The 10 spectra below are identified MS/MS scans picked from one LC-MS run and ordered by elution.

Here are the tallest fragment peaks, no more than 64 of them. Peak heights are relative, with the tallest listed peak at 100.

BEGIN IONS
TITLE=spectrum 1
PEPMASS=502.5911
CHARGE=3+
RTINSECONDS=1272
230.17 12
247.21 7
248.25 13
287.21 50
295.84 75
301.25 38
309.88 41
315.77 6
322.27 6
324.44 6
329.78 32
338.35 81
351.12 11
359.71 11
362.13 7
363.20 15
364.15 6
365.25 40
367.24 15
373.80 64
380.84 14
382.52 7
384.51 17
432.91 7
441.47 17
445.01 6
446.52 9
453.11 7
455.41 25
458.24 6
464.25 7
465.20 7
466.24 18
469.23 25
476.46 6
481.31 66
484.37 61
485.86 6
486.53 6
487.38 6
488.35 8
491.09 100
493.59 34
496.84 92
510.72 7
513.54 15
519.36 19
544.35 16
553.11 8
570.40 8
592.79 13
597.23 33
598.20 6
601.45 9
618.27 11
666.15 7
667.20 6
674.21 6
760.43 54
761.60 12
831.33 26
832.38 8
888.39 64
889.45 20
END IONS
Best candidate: (tmt)-HNHGAYQFFR 99%
Cleavages seen: 8 of 9
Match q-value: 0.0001
Ions assigned: 309.88 is b3++ | 322.27 is y2 | 338.35 is b4++ | 367.24 is b1 | 373.80 is b5++ | 380.84 is y5++ or y9+++ | 455.41 is b6++ | 464.25 is b2-NH3 | 469.23 is y3 | 481.31 is b2 | 496.84 is prec-H2O+++ | 513.54 is y8++ | 519.36 is b7++ | 570.40 is y9++ | 592.79 is b8++ | 597.23 is y4 | 598.20 is y4 iso1 | 618.27 is b3 | 760.43 is y5 | 761.60 is y5 iso1 | 831.33 is y6 | 832.38 is y6 iso1 | 888.39 is y7 | 889.45 is y7 iso1

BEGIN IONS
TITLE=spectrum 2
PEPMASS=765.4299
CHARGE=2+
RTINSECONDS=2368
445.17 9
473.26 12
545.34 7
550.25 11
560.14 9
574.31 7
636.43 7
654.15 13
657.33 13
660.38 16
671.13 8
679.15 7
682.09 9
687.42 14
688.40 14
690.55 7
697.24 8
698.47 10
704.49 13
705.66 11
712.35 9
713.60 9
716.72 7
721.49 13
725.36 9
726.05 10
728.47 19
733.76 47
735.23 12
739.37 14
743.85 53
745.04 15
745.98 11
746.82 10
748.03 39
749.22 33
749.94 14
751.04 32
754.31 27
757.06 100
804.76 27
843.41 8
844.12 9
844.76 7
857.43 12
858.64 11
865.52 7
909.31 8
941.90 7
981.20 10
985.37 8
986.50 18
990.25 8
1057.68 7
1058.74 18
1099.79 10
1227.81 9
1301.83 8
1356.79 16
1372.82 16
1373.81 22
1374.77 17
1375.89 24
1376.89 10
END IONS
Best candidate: (tmt)-GGETIK(ac)QLQER 90%
Cleavages seen: 5 of 10
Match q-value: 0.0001
Ions assigned: 445.17 is a3 | 473.26 is b3 | 545.34 is y4 | 574.31 is b4 | 687.42 is b5 | 843.41 is y6 | 857.43 is b6 | 985.37 is b7 | 1057.68 is y8

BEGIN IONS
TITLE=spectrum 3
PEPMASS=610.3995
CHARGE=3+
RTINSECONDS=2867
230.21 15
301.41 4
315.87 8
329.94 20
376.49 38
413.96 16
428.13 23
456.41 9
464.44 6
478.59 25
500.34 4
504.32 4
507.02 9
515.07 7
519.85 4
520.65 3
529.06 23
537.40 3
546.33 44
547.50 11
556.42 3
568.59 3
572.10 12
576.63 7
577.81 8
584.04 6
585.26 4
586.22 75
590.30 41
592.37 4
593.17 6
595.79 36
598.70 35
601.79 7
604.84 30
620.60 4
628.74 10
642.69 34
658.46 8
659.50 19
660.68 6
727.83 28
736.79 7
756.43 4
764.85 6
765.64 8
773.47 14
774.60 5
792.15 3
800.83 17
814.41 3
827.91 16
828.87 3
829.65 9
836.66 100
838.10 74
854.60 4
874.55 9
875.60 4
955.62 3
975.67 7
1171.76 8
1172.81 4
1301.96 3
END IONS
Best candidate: (tmt)-AK(tmt)PVTTNLK(ac)K(tmt) 99%
Cleavages seen: 8 of 9
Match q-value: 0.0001
Ions assigned: 329.94 is b2++ | 376.49 is y1 | 428.13 is b4++ | 478.59 is b5++ | 519.85 is b6-H2O++ | 529.06 is b6++ or y7-H2O++ | 546.33 is y2 | 547.50 is y2 iso1 | 586.22 is y8++ or b7++ | 604.84 is prec-H2O+++ | 642.69 is b8++ | 658.46 is b2 | 659.50 is y3 | 660.68 is y3 iso1 | 727.83 is b9++ | 764.85 is y9++ | 773.47 is y4 | 774.60 is y4 iso1 | 836.66 is b4-H2O | 854.60 is b4 | 874.55 is y5 | 875.60 is y5 iso1 | 955.62 is b5 | 975.67 is y6 | 1171.76 is y8 | 1172.81 is y8 iso1

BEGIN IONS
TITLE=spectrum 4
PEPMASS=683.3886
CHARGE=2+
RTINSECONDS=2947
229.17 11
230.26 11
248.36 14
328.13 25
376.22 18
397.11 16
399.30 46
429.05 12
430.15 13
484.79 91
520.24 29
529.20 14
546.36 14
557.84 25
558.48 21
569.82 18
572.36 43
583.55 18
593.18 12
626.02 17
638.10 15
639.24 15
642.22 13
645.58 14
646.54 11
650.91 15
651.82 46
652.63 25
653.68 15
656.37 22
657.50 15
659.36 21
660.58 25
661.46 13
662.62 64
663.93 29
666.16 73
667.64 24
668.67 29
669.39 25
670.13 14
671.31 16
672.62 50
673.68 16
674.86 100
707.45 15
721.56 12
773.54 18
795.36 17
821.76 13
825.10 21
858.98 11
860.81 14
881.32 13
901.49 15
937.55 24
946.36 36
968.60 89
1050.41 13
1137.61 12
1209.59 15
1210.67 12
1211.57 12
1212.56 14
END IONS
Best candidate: (tmt)-SLYNLGGSK(ac)R 90%
Cleavages seen: 4 of 9
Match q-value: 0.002
Ions assigned: 328.13 is y2-NH3 | 430.15 is b2 | 546.36 is y5 | 593.18 is b3 | 659.36 is y6 | 674.86 is prec-H2O++ | 707.45 is b4 | 773.54 is y7

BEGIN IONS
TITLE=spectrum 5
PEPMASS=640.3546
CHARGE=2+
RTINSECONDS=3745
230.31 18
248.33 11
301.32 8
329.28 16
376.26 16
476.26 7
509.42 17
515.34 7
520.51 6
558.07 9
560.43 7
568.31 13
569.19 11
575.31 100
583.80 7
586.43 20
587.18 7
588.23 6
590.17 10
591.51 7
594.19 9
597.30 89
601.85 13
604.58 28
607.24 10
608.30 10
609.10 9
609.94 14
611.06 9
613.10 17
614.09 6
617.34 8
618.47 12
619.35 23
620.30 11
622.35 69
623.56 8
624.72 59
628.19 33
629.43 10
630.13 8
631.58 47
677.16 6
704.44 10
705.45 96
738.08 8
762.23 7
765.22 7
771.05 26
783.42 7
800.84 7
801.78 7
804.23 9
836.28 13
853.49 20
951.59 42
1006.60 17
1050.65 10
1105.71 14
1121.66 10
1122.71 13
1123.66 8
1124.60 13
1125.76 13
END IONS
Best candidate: (tmt)-VFNDMK(ac)VR 99%
Cleavages seen: 6 of 7
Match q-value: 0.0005
Ions assigned: 301.32 is a1 | 329.28 is b1 | 575.31 is y4 | 590.17 is b3 | 631.58 is prec-H2O++ | 705.45 is b4 | 804.23 is y6 | 951.59 is y7 | 1006.60 is b6 | 1105.71 is b7

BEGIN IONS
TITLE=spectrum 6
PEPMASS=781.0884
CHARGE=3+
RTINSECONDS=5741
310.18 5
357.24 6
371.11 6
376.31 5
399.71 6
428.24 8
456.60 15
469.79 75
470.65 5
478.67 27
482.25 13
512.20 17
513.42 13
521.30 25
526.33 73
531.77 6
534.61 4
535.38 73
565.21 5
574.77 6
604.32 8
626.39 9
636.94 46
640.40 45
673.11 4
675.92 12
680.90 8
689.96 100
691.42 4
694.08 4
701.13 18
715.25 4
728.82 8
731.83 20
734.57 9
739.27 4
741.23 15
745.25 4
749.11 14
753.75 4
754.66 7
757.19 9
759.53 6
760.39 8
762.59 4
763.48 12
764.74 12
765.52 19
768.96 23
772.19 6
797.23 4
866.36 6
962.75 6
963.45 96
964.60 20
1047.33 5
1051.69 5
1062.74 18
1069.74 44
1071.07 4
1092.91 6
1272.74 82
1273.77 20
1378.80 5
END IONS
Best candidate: (tmt)-FGK(ac)HGGTIPIVPTAEFQDR 99%
Cleavages seen: 9 of 18
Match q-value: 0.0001
Ions assigned: 478.67 is b7++ | 482.25 is y8++ | 526.33 is b13+++ or b8-H2O++ | 531.77 is y9++ | 535.38 is b8++ | 565.21 is y4 | 604.32 is b3 | 636.94 is y11++ or y17+++ | 640.40 is b10++ | 689.96 is b11++ | 763.48 is y14-H2O++ | 765.52 is y6 | 866.36 is y7 | 962.75 is b16++ | 963.45 is y8 | 964.60 is y8 iso1 | 1051.69 is b8-H2O | 1062.74 is y9 | 1069.74 is b8 | 1272.74 is y11 | 1273.77 is y11 iso1 | 1378.80 is b11

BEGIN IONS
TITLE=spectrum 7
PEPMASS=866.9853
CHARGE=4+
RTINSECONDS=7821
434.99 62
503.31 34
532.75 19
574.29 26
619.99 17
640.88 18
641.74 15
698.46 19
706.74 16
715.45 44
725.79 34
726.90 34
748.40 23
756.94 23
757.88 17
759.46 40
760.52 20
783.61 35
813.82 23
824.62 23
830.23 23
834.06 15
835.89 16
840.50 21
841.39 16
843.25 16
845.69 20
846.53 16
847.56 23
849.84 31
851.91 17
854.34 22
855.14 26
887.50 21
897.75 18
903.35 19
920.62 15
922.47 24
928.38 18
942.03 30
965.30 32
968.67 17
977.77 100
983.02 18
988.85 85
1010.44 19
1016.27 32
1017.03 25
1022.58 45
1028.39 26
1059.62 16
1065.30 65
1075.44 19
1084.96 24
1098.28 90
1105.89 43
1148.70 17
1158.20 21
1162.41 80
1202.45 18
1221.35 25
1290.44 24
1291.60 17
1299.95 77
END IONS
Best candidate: (tmt)-LIAGNK(ac)PVSFLTAQQLQQLQQQGQATQVR 90%
Cleavages seen: 9 of 28
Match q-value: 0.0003
Ions assigned: 434.99 is b6++ | 503.31 is y4 | 532.75 is b8++ | 574.29 is y5 | 698.46 is b5 | 706.74 is b11++ | 756.94 is b12++ or y13++ | 759.46 is y7 | 760.52 is y7 iso1 | 813.82 is y14++ | 847.56 is b14-H2O++ | 887.50 is y8 | 920.62 is b15++

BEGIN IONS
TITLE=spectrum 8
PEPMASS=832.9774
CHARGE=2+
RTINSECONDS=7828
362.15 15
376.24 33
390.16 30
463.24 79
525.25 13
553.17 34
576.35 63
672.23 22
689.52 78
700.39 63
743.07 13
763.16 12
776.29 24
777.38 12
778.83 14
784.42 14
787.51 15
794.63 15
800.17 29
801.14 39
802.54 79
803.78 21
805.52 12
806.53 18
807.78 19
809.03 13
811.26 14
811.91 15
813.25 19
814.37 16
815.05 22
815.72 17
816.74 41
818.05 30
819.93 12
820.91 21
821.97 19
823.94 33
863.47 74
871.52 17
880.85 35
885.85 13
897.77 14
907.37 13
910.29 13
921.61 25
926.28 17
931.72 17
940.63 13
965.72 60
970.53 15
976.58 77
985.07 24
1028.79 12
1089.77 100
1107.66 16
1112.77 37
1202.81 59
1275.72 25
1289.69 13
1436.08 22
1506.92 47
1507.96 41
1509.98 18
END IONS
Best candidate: (tmt)-C(cam)YFYLLISK(tmt) 99%
Cleavages seen: 8 of 8
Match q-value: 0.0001
Ions assigned: 362.15 is a1 | 376.24 is y1 | 390.16 is b1 | 463.24 is y2 | 525.25 is a2 | 553.17 is b2 | 576.35 is y3 | 672.23 is a3 | 689.52 is y4 | 700.39 is b3 | 802.54 is y5 | 823.94 is prec-H2O++ | 863.47 is b4 | 965.72 is y6 | 976.58 is b5 | 1089.77 is b6 | 1112.77 is y7 | 1202.81 is b7 | 1275.72 is y8 | 1289.69 is b8

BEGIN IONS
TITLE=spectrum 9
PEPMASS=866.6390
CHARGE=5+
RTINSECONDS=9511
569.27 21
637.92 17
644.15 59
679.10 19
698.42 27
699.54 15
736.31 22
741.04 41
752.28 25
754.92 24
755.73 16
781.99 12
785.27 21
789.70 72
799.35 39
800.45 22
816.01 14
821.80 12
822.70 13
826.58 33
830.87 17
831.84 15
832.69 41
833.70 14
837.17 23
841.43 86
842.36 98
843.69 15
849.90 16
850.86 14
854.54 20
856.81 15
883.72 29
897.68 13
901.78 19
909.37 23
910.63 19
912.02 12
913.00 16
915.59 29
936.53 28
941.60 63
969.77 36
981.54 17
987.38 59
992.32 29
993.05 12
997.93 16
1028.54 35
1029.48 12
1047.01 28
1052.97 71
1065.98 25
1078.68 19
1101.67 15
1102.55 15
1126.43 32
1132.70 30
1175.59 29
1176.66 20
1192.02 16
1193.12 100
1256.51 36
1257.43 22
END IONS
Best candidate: (tmt)-NYNMYIFPVHWQFGQLDQHPIDGYLSHTELAPLR 90%
Cleavages seen: 11 of 33
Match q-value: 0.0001
Ions assigned: 698.42 is y6 | 699.54 is y6 iso1 | 752.28 is b4 | 754.92 is b10++ | 799.35 is y7 | 800.45 is y7 iso1 | 841.43 is y15++ | 912.02 is b12++ | 936.53 is y8 | 1028.54 is b6 | 1029.48 is b6 iso1 | 1175.59 is b7 | 1176.66 is b7 iso1 | 1192.02 is b17++ | 1256.51 is b18++

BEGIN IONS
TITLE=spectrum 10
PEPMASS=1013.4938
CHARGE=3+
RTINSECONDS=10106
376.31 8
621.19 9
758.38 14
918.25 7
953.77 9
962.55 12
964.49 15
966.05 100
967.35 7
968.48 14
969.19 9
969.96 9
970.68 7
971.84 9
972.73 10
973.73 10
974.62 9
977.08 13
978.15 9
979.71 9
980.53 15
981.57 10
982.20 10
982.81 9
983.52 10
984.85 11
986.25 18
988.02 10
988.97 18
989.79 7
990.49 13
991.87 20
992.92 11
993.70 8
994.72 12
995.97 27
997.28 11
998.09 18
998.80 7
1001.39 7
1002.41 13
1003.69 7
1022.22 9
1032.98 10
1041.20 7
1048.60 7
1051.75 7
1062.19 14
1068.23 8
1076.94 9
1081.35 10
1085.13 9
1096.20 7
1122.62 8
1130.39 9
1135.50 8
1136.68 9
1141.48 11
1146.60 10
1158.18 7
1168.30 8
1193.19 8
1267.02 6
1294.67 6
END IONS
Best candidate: (tmt)-DYC(cam)WEYFLSSNTLQMLHNMK(tmt) 90%
Cleavages seen: 8 of 19
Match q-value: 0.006
Ions assigned: 376.31 is y1 | 621.19 is y3 | 758.38 is y4 | 983.52 is b5 | 1002.41 is y6 | 1130.39 is y7 | 1141.48 is b16++ | 1146.60 is b6 | 1267.02 is b18++

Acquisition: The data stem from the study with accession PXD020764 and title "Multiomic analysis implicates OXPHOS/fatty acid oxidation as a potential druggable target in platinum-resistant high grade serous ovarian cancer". Sample: Homo sapiens. Cell lysates digested, acetyl-lysine peptides enriched with an antibody, TMT-10plex labelled with a pooled bridge channel, analysed by LC-MS/MS on an Orbitrap Fusion. The sample: material: cells; health: high grade serous ovarian cancer; extract: acetyl-lysine peptide enrichment (acetylome); multiplexed conditions: cell line pairs (platinum-sensitive and resistant), carboplatin 8 h, 24 h or vehicle, plus bridge channel. Protease for the digest: trypsin. These are CID spectra acquired on Orbitrap Fusion. Fragment tolerance: 0.5 m/z.